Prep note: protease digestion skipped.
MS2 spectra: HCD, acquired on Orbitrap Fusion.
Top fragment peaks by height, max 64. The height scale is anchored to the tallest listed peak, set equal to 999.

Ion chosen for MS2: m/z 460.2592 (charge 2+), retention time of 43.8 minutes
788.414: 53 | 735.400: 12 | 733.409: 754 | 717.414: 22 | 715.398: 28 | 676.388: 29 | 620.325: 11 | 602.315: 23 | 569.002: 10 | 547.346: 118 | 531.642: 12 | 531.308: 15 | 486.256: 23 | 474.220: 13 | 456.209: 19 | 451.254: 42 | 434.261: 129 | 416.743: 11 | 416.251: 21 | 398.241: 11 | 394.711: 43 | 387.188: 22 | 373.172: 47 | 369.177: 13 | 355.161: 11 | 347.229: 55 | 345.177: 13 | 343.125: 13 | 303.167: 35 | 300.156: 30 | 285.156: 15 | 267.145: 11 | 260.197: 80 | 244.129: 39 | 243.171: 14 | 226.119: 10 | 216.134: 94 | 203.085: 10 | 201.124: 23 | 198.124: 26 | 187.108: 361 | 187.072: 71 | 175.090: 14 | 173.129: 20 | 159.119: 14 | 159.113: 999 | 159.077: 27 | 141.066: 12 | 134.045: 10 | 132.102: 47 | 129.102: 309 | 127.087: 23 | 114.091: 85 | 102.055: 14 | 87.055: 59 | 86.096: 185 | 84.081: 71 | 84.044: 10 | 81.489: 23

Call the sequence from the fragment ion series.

The 2+ precursor ion, m/z 460.2592, has neutral mass 918.504 Da.

y series, read from the C-terminus, beginning at water plus a proton (19.018):
y1 132.102: +113.084 = L/I
y2 260.197: +128.095 = K
y3 347.229: +87.032 = S
y4 434.261: +87.032 = S
y5 547.346: +113.085 = L/I
y6 676.388: +129.042 = E
y7 733.409: +57.021 = G
Mass difference, last y ion to MH+: 186.10 = a gap that could be S + V

b ladder, starting at 1.007 for a proton, read from the N-terminus:
b2 187.108: +186.101 = a gap that could be S + V
b3 244.129: +57.021 = G
b4 373.172: +129.043 = E
b5 486.256: +113.084 = L/I
b ion 788.414: +302.158 = a gap, not read here
Last b ion to MH+ minus water: 113.09 = L/I

So far the sequence reads [gap 186.101]GELSSKL, with masses in place of the unread parts. Any L could be I.

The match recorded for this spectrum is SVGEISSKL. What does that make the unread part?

Gap 186.101 -> SV (186.100)
Calculated mass 918.502 Da; observed 918.504 Da.

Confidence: 99%
Annotated peaks:
a(2) 159.113
y(7) 733.409
b(2) 187.108
L/I immonium 86.096
y(4) 434.261
y(5) 547.346
a(3) 216.134
y(1)-H2O 114.091
y(2) 260.197
internal GE 187.072
K-NH3 immonium 84.081
y(3) 347.229
b(8) 788.414
b(4) 373.172
y(1) 132.102
b(8) 2+ 394.711
parent-H2O 2+ 451.254
b(3) 244.129
internal SSK 303.167
internal GEI 300.156
y(6) 676.388
y(7)-H2O 715.398
internal GE-CO 159.077
b(5) 486.256
internal IS 201.124
internal GEIS 387.188
y(4)-H2O 416.251
internal IS-CO 173.129
internal SSK-H2O 285.156
E immonium 102.055
y(2)-NH3 243.171
a(4) 345.177
b(4)-H2O 355.161
y(8) 2+ 416.743
E-H2O immonium 84.044
b(3)-H2O 226.119